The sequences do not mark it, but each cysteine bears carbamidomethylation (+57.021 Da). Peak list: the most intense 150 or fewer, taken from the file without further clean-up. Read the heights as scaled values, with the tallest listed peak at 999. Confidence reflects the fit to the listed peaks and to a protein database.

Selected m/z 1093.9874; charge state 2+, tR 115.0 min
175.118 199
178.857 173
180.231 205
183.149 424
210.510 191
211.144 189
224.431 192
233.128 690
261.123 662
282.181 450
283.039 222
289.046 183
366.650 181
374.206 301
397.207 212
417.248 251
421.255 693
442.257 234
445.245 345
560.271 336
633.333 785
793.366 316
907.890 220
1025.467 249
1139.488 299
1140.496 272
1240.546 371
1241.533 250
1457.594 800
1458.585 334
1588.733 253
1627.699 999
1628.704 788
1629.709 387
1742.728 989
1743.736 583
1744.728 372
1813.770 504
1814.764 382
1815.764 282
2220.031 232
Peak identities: 1627.699 [y14], 1742.728 [y15], 1457.594 [y12], 1628.704 [y14 M+1], 633.333 [y5], 421.255 [y3], 233.128 [a2], 261.123 [b2], 1743.736 [y15 M+1], 1813.770 [y16], 282.181 [internal PIA], 183.149 [internal PI-CO], 1629.709 [y14 M+2], 1814.764 [y16 M+1], 1744.728 [y15 M+2], 1240.546 [y10], 445.245 [b4], 560.271 [b5], 1458.585 [y12 M+1], 793.366 [y6], 374.206 [b3], 1139.488 [y9], 1815.764 [y16 M+2], 1140.496 [y9 M+1], 417.248 [a4], 397.207 [internal PIAN[Deamidated]], 175.118 [y1], 211.144 [internal PI]
Interpretation: YPIAN[Deamidated]GLGCTNTMCPDVFR, 0.99
Chemical formula: C93H143N25O30S3; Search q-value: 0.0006; From protein: Alanine--glyoxylate aminotransferase 2, mitochondrial (AGXT2, A0A671W0J8); Residues: 210-228; Neutral mass: 2185.960 Da; Residues the ladder does not order: Y1-P2, G6-L7, G8-C9, N11-M13, P15-D16, V17-F18

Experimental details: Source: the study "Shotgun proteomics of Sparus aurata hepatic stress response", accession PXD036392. In terms of species, the sample is from Sparus aurata. Conditions of this sample: material: liver; trial: net handling; time: 45 days. Protease: trypsin. The instrument used was Q Exactive.